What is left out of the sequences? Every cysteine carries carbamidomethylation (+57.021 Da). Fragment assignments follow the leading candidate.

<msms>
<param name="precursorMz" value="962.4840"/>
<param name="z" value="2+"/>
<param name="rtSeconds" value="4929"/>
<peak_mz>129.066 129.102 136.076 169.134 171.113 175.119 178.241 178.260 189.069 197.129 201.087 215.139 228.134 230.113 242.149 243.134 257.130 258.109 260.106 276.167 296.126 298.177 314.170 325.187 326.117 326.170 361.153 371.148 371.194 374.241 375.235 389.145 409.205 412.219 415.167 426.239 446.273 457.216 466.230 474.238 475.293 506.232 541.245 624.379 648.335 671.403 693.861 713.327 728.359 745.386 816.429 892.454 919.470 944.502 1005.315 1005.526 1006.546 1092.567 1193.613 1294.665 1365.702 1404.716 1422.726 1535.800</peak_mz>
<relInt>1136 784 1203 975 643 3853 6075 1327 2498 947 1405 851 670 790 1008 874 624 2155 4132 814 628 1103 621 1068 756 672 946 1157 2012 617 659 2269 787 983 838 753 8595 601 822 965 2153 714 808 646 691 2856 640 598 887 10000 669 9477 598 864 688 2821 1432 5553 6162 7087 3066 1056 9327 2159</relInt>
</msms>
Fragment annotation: {"175.119": "y1", "276.167": "y2", "375.235": "y3", "446.273": "y4", "648.335": "y6", "745.386": "y7", "892.454": "y8", "1005.526": "y9", "1092.567": "y10", "1193.613": "y11", "1294.665": "y12", "1365.702": "y13", "1422.726": "y14", "1535.800": "y15", "189.069": "b2", "260.106": "b3", "389.145": "b4", "728.359": "y7-NH3", "1404.716": "y14-H2O", "541.245": "b6-H2O", "713.327": "b8-H2O", "361.153": "a4", "129.066": "internal GA", "171.113": "internal LG", "201.087": "internal AE", "215.139": "internal EL-CO", "230.113": "internal GAT", "242.149": "internal LGA", "243.134": "internal EL", "258.109": "internal GAE", "314.170": "internal AEL", "371.194": "internal GAEL"}
Candidate: MGAELGATTSIFPSDAVTR (0.99)
Modified residues: none
Formula: C82H134N22O29S
Monoisotopic mass: 1922.9408 Da
Error: +6.6 ppm
Matched intensity: 73%
Backbone bonds with an ion: 16 of 18
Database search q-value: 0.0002
Precursor neutral mass: 1922.953 Da
Order not fixed by the main ion series: M1-G2, S14-D15

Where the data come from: Source organism: Moorella thermoacetica ATCC 39073. Sample conditions: strain: ATCC 39073. Digestion: trypsin. Instrument: Orbitrap Fusion Lumos (fragmentation by HCD).